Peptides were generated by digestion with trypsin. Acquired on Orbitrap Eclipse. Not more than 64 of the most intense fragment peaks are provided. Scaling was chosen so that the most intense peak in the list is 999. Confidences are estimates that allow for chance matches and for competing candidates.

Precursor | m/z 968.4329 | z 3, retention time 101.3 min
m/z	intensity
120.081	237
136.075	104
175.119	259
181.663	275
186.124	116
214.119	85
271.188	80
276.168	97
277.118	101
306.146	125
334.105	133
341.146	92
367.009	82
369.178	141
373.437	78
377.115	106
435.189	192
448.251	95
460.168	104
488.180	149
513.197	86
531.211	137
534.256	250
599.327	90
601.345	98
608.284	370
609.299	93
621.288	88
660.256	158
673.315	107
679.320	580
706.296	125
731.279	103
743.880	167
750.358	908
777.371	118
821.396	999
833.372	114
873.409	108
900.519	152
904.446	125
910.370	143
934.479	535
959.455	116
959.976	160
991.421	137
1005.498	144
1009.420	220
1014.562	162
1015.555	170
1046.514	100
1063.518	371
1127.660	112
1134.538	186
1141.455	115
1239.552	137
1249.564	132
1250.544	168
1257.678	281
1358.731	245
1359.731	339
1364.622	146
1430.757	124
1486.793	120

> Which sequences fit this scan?
SAFEVSC[Carbamidomethyl]EVMVATGADDAELAAAC[Carbamidomethyl]TATR (firm, 99%)

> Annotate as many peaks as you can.
175.119 y1, 276.168 y2, 448.251 y4, 608.284 y5, 679.320 y6, 750.358 y7, 821.396 y8, 934.479 y9, 1063.518 y10, 1364.622 y13, 306.146 b3, 435.189 b4, 534.256 b5, 621.288 b6, 910.370 b8, 1009.420 b9, 1239.552 b11, 873.409 y18-H2O²⁺, 991.421 b9-H2O, 214.119 int AAA, 277.118 int FE, 377.115 int SC[Carbamidomethyl]E, 120.081 Imm-F

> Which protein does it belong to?
Uncharacterized protein Rv1360 (Rv1360, P9WM03), residues 216 to 243.

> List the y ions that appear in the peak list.
y1, y2, y4, y5, y6, y7, y8, y9, y10 and y13.